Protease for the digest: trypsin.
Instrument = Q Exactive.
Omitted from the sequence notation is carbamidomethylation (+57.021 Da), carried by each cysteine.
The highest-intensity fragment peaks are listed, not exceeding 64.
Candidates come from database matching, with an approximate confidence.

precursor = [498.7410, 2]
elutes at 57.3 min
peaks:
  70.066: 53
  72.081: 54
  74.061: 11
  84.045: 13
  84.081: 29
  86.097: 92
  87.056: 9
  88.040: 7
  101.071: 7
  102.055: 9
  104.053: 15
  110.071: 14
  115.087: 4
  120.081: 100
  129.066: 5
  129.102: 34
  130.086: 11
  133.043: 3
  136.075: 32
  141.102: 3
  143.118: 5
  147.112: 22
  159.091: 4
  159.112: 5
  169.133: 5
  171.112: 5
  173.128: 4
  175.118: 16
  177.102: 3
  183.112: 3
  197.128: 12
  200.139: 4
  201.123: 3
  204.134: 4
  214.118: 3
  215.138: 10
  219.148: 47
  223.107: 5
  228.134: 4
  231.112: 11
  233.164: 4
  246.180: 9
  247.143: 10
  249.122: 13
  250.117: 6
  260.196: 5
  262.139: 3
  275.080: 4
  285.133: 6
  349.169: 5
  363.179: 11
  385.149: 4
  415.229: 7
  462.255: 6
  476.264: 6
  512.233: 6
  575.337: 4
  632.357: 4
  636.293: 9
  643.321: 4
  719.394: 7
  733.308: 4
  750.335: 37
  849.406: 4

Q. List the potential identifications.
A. FVNCLGMR, very high

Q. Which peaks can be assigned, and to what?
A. 72.081 = imm V | 86.097 = imm L/I | 87.056 = imm N | 104.053 = imm M | 120.081 = imm F | 133.043 = imm C(cam) | 143.118 = int(LG-CO) | 171.112 = int(LG) | 175.118 = y1 | 214.118 = int(VN) | 219.148 = a2 | 247.143 = b2 | 275.080 = int(NC) | 363.179 = y3 | 476.264 = y4 | 636.293 = y5 | 733.308 = y6-NH3 | 750.335 = y6 | 849.406 = y7

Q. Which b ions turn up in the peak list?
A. b2.

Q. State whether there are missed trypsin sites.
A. Missed cleavages: none.